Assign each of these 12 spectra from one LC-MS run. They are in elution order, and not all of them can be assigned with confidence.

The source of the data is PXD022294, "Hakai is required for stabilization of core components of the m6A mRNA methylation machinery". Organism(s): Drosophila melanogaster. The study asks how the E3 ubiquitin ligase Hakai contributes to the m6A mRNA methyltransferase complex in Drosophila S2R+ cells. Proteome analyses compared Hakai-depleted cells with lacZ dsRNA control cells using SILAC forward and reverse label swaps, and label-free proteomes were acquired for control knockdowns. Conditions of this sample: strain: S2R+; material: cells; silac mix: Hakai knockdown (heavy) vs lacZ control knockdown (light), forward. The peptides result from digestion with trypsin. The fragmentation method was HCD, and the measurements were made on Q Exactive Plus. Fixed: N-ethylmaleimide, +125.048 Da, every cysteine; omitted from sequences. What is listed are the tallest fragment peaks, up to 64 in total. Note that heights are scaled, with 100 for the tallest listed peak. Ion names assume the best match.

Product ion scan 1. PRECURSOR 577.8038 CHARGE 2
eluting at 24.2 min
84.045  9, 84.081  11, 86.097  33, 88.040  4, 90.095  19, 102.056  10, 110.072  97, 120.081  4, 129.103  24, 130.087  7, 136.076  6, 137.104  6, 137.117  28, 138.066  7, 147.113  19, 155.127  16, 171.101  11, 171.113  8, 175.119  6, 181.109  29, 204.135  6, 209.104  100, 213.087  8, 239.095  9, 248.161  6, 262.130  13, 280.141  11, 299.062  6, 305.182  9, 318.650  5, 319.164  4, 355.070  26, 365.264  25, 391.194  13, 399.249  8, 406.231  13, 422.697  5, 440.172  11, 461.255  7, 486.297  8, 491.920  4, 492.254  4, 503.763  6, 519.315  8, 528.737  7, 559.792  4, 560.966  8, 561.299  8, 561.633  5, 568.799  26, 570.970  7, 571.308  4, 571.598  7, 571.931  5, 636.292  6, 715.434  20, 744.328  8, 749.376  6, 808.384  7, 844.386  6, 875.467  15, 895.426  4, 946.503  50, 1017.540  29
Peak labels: 209.104 is b2; 110.072 is imm H; 946.503 is y8; 86.097 is imm L/I; 1017.540 is y9; 181.109 is a2; 568.799 is precursor-H2O^2+; 129.103 is y1-H2O; 147.113 is y1; 84.081 is imm K-NH3; 102.056 is imm E; 84.045 is imm E-H2O; 130.087 is y1-NH3; 808.384 is b7; 120.081 is imm F
Proposed peptide: HAFSVEHISK (confidence 60%); alternatively anything else (confidence 40%)
Measured neutral mass: 1153.593 Da

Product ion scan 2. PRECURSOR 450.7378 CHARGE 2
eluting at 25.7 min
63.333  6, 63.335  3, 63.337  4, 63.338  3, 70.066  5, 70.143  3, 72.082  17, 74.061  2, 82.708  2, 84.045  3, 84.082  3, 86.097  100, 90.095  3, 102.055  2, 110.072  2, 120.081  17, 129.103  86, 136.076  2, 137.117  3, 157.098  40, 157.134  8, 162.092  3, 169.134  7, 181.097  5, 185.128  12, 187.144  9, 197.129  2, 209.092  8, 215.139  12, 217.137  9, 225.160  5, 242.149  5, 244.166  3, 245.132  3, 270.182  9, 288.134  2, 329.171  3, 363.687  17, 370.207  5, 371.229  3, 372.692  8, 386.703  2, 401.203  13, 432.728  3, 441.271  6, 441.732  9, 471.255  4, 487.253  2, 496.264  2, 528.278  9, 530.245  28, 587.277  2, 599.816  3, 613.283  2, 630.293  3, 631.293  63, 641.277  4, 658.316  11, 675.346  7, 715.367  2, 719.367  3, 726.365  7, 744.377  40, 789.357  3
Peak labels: no ion series assigned
Proposed peptide: no peptide assigned
Measured neutral mass: 899.461 Da

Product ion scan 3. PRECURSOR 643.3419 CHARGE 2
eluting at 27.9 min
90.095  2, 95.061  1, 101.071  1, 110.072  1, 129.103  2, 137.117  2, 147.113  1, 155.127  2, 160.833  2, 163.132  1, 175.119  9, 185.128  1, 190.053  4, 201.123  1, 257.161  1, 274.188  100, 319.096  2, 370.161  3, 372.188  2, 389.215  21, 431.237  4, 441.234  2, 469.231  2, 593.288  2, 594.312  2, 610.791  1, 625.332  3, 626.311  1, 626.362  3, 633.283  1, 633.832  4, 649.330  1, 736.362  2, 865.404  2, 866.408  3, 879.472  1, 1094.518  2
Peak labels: no ion series assigned
Proposed peptide: unknown
Measured neutral mass: 1284.669 Da

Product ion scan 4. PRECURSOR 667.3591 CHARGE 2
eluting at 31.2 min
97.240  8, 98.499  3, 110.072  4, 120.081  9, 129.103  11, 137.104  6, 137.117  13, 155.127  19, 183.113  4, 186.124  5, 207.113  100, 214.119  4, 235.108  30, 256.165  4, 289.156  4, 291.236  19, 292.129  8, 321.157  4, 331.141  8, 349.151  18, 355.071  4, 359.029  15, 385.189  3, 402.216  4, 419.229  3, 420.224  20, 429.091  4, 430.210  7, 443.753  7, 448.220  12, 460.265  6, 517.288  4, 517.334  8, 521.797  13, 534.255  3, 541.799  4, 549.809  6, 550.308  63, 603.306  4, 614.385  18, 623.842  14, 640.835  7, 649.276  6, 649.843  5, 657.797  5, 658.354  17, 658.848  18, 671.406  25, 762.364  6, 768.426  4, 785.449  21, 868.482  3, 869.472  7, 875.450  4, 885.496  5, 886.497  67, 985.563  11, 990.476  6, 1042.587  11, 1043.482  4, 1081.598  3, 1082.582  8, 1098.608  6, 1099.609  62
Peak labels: no ion series assigned
Proposed peptide: no peptide assigned
Measured neutral mass: 1332.704 Da

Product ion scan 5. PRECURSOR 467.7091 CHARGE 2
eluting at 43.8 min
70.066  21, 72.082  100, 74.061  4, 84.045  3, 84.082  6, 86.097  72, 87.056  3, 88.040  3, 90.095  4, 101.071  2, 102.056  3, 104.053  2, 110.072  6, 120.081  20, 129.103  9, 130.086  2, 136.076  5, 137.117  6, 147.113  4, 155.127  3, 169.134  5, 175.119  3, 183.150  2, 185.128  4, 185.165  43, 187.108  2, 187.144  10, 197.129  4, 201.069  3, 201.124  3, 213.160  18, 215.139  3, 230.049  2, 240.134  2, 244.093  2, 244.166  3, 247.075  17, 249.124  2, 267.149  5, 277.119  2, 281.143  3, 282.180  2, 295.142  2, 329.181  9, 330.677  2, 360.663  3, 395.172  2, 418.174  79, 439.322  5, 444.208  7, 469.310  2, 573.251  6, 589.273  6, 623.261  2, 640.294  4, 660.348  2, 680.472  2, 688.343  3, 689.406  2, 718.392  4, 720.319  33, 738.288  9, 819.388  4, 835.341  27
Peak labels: 72.082 is imm V; 418.174 is y6^2+; 835.341 is y6; 70.066 is imm P; 247.075 is y1; 738.288 is y5; 589.273 is PDRGY internal; 136.076 is imm Y; 169.134 is a2; 197.129 is b2; 688.343 is b6; 88.040 is imm D; 623.261 is y4; 660.348 is a6
Proposed peptide: VPDRGYC (confidence 30%); alternatively anything else (confidence 70%)
Measured neutral mass: 933.404 Da

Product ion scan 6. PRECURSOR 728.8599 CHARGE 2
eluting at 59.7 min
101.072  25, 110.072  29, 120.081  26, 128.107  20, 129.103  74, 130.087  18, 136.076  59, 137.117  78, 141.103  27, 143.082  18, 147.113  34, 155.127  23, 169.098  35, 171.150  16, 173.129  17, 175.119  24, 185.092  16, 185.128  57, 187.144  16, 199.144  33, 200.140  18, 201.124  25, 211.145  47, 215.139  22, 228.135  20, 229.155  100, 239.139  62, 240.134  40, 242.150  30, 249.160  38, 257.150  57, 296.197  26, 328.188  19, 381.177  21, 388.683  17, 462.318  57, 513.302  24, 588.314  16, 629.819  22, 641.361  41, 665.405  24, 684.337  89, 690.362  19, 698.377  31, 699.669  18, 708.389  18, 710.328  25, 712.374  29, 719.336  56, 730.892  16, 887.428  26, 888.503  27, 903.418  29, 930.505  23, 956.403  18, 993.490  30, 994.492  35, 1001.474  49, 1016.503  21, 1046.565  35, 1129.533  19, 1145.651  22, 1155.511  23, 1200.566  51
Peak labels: no ion series assigned
Proposed peptide: no confident match
Measured neutral mass: 1455.705 Da

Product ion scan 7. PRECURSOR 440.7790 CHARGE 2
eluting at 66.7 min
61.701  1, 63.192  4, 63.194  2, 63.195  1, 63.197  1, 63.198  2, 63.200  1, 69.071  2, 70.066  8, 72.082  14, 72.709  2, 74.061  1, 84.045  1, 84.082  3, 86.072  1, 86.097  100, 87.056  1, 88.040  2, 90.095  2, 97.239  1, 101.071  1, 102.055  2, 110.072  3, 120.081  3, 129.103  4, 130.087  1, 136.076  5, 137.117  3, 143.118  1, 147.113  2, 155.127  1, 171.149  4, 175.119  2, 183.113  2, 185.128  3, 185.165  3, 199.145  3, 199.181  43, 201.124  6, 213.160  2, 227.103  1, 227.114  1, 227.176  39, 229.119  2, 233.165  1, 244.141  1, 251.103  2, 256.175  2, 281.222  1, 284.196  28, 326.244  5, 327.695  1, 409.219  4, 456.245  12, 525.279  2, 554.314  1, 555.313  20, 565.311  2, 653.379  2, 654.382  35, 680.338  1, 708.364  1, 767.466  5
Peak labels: no ion series assigned
Proposed peptide: unassigned
Measured neutral mass: 879.543 Da

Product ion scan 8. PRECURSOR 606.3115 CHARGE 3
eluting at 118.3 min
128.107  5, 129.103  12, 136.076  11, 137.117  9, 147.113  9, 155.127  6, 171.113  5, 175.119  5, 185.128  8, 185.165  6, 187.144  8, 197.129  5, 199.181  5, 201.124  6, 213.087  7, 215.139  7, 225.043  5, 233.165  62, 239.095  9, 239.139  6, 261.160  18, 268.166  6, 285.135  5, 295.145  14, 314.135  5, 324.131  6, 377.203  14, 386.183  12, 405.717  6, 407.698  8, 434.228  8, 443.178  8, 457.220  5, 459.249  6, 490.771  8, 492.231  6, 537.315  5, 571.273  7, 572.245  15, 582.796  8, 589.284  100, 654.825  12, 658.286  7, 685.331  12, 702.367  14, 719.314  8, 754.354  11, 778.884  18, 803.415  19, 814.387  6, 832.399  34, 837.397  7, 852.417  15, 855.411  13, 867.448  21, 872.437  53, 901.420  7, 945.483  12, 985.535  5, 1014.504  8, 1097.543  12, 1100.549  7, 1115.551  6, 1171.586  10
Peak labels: no ion series assigned
Proposed peptide: no reliable match
Measured neutral mass: 1815.913 Da

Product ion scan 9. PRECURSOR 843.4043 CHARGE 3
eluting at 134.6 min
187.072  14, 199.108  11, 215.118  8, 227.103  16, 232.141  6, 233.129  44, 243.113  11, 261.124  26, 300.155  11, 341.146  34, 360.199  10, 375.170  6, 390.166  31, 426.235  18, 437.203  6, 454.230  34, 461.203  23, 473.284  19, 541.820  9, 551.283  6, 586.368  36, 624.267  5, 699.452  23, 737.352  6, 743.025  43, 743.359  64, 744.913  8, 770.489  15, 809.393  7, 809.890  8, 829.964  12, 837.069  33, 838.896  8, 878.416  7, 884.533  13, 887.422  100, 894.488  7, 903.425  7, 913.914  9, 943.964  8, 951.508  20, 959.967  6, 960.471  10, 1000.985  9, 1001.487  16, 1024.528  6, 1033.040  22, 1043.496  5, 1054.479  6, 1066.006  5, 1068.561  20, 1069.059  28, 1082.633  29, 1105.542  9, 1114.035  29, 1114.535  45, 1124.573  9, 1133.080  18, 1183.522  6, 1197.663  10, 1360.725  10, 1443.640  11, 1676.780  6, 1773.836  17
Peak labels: no ion series assigned
Proposed peptide: no reliable match
Measured neutral mass: 2527.191 Da

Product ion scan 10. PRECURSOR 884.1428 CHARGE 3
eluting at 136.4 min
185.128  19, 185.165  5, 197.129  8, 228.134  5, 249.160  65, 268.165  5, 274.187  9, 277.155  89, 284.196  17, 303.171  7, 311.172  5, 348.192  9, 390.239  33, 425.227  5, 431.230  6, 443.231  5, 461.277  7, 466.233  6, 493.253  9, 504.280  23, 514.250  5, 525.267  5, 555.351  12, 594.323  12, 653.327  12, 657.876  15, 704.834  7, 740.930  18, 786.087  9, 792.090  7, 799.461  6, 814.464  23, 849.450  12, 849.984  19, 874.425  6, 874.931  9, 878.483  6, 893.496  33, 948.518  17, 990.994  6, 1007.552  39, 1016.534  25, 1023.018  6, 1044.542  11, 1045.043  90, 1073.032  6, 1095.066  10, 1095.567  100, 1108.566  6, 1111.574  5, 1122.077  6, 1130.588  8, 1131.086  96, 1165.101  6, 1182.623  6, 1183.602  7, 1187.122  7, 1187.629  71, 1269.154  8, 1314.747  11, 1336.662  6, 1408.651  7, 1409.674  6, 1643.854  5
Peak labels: no ion series assigned
Proposed peptide: unknown
Measured neutral mass: 2649.407 Da

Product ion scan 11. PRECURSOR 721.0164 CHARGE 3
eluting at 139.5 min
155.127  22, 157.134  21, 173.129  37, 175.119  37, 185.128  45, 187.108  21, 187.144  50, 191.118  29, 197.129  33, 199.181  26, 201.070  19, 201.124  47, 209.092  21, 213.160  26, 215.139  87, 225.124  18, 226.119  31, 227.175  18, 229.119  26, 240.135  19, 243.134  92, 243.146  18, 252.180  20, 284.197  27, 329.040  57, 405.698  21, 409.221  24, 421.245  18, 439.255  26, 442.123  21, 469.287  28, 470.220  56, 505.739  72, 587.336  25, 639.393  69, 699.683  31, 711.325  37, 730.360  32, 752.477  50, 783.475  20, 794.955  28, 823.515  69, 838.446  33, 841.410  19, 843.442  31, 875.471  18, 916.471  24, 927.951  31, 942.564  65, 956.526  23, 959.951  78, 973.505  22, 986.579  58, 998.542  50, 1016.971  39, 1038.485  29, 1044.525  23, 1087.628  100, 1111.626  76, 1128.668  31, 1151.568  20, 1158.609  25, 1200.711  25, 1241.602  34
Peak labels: no ion series assigned
Proposed peptide: unknown
Measured neutral mass: 2160.027 Da

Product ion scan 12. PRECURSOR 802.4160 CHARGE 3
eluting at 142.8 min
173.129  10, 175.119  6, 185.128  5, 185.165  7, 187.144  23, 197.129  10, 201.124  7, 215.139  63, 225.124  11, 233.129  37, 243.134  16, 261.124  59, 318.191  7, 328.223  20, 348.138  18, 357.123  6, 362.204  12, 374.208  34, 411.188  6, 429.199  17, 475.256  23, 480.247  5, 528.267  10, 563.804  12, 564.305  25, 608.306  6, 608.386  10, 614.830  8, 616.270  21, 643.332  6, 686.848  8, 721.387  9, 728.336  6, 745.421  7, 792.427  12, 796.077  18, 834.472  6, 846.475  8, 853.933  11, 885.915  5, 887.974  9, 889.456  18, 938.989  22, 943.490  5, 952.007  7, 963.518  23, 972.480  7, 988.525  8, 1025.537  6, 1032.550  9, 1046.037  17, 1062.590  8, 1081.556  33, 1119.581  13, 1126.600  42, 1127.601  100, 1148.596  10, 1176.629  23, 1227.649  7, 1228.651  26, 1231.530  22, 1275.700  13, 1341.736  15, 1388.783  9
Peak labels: no ion series assigned
Proposed peptide: unassigned
Measured neutral mass: 2404.226 Da